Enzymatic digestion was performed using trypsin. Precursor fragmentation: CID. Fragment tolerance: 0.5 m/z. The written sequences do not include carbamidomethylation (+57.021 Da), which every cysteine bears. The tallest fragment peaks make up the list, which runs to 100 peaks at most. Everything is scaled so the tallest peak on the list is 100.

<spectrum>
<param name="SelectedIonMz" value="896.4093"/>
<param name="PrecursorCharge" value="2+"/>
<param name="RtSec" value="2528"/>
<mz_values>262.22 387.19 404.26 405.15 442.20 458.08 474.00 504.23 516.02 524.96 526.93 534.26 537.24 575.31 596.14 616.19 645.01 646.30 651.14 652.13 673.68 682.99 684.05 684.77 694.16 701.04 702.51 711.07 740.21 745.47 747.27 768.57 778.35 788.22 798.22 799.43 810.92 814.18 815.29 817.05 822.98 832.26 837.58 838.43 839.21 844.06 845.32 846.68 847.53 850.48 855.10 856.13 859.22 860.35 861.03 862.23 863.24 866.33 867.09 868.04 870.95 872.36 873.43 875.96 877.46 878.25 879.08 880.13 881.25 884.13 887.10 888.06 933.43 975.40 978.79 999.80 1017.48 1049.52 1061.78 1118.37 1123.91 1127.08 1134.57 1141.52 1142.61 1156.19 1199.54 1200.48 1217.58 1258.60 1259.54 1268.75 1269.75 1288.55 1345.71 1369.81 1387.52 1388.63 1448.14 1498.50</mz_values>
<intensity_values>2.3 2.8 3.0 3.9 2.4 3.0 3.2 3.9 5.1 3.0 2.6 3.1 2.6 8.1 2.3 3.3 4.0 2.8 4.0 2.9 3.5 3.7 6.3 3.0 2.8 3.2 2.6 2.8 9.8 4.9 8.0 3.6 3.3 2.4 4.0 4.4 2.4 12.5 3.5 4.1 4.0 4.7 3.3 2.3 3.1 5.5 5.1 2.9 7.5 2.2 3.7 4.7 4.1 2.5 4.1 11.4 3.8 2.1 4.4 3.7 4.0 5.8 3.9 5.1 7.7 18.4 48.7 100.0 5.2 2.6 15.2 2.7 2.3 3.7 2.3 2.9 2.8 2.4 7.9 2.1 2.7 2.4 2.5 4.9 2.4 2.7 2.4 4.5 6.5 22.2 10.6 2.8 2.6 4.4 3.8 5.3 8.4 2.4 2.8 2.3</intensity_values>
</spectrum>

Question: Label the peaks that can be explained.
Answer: 387.19 y3-H2O | 405.15 y3 | 504.23 y4 | 534.26 b5 | 575.31 y5 | 745.47 y7 | 887.10 parent-H2O++ | 1118.37 b11 | 1199.54 b12-H2O | 1217.58 b12 | 1258.60 y12 | 1259.54 y12 iso1 | 1288.55 b13 | 1345.71 y13 | 1387.52 b14 | 1388.63 b14 iso1

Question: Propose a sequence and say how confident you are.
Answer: DTETSPADETAVAVEEK
Conf.: very high, 99%

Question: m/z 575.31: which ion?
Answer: m/z 575.31 is labelled y5, which refers to the last 5 residues (AVEEK), charge 1+.

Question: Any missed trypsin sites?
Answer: There are none.